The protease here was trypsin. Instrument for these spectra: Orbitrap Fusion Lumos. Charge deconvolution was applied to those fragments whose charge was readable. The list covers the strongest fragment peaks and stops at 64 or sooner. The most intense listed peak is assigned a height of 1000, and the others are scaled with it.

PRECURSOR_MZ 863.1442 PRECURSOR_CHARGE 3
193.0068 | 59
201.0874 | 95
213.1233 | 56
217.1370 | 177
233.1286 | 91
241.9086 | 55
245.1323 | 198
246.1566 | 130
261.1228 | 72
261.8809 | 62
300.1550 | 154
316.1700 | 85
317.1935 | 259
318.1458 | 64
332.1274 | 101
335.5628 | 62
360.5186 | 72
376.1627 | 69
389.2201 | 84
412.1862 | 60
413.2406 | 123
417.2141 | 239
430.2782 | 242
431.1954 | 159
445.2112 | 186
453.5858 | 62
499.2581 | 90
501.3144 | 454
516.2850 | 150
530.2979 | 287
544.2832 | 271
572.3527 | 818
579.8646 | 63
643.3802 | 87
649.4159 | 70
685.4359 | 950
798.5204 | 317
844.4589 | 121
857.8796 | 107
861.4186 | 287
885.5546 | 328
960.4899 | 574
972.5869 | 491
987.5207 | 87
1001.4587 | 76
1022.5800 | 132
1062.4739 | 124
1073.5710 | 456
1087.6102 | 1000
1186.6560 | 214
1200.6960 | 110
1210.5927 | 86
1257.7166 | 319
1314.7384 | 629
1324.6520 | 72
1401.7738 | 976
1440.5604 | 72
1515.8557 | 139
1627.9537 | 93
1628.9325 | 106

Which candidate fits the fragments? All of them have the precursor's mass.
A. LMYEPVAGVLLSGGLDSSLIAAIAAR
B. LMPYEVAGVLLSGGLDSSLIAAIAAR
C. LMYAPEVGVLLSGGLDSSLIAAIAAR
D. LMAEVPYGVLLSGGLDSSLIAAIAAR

Final answer: D, LMAEVPYGVLLSGGLDSSLIAAIAAR. Matched fragment ions of the b and y series: 20 for A, 20 for B, 20 for C and 24 for D.

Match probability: 99%
Marked peaks: 201.0874 = internal AE | 217.1370 = a2 | 233.1286 = internal PY-CO | 245.1323 = b2 | 246.1566 = y2 | 261.1228 = internal PY | 300.1550 = internal AEV | 316.1700 = b3 | 317.1935 = y3 | 318.1458 = internal PYG | 332.1274 = internal MAE | 417.2141 = a4 | 430.2782 = y4 | 431.1954 = internal MAEV | 445.2112 = b4 | 501.3144 = y5 | 516.2850 = a5 | 530.2979 = internal PYGVL | 544.2832 = b5 | 572.3527 = y6 | 643.3802 = internal PYGVLL | 685.4359 = y7 | 798.5204 = y8 | 861.4186 = b8 | 885.5546 = y9 | 960.4899 = b9 | 972.5869 = y10 | 1022.5800 = y21 2+ | 1073.5710 = b10 | 1087.6102 = y11 | 1186.6560 = b11 | 1200.6960 = y12 | 1257.7166 = y13 | 1314.7384 = y14 | 1401.7738 = y15 | 1627.9537 = y17